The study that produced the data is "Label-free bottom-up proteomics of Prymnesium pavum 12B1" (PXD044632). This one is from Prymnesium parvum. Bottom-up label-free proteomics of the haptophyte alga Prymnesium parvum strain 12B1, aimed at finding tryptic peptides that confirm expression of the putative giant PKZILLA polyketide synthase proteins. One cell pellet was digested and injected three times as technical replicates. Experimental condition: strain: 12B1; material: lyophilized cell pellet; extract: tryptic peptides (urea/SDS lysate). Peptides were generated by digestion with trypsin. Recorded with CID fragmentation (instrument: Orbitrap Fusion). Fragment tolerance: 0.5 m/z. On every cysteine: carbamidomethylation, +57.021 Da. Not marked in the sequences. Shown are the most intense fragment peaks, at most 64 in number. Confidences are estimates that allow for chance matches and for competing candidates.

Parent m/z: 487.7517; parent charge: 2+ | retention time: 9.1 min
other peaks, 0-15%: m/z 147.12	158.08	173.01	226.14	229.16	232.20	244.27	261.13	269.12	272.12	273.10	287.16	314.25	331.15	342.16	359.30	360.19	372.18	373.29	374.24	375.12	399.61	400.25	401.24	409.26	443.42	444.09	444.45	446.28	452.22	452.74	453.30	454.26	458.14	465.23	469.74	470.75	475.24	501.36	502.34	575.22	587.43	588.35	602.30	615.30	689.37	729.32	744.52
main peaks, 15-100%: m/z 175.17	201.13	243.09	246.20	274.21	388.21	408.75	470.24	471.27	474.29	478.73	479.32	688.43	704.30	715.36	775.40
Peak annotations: 175.17 is y1 | 246.20 is y2 | 360.19 is y3 | 474.29 is y4 | 587.43 is y5 | 688.43 is y6 | 408.75 is y7++ | 287.16 is b3 | 388.21 is b4 | 501.36 is b5 | 615.30 is b6 | 729.32 is b7 | 158.08 is y1-NH3 | 229.16 is y2-NH3 | 342.16 is y3-H2O | 269.12 is b3-H2O | 478.73 is precursor-H2O++ | 475.24 is y4 isotope | 502.34 is b5 isotope | 588.35 is y5 isotope | 689.37 is y6 isotope
Proposed sequence: ASQTLNNAR
Match probability: 99%
Also possible: n/a
Modified residues: none | Formula: C38H67N15O15 | Precursor error: -5.4 ppm | Explained intensity: 38% | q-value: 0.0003 | Protein: Dynein intermediate chain (AB1Y20_011866, A0AB34IHQ3) | Taxon: Prymnesium parvum | Observed mass: 973.489 Da | Order taken from the database: A1-S2